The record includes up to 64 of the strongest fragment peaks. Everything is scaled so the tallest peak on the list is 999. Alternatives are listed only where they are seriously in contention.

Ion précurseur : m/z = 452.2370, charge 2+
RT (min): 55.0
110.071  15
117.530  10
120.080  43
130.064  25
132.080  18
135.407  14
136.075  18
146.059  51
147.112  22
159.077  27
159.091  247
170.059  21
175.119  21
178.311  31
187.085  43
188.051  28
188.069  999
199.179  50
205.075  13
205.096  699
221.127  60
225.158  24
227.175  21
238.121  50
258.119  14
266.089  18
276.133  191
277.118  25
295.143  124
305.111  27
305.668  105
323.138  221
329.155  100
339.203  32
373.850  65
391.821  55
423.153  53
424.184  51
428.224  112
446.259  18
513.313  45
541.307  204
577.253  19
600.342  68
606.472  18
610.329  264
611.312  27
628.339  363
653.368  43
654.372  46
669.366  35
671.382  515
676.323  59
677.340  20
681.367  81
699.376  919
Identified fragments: y1 at 205.096 | y2 at 276.133 | b3 at 329.155 | b4 at 428.224 | b5 at 541.307 | b6 at 628.339 | b7 at 699.376 | y1-H2O at 187.085 | b6-H2O at 610.329 | b6-NH3 at 611.312 | b6-H2O++ at 305.668 | b7-H2O at 681.367 | a5 at 513.313 | a6 at 600.342 | a7 at 671.382 | int(SA) at 159.077 | W immonium at 159.091
Top candidate: RGDVLSAW [secure]
Calculated mass: 902.4610 Da | Explained intensity: 62% | Backbone bonds with an ion: 5 of 7 | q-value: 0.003 | Observed mass: 902.459 Da | Cleavage: one end was not made by the enzyme | Order not fixed by the main ion series: R1-D3

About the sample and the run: The study's record names Yarrowia lipolytica and Rhodotorula toruloides. Recorded for this sample: strain: IFO0880; material: cells; method: label-free data-dependent acquisition, Orbitrap Fusion Lumos. Proteins were proteolysed with trypsin. MS2 fragmentation method: HCD.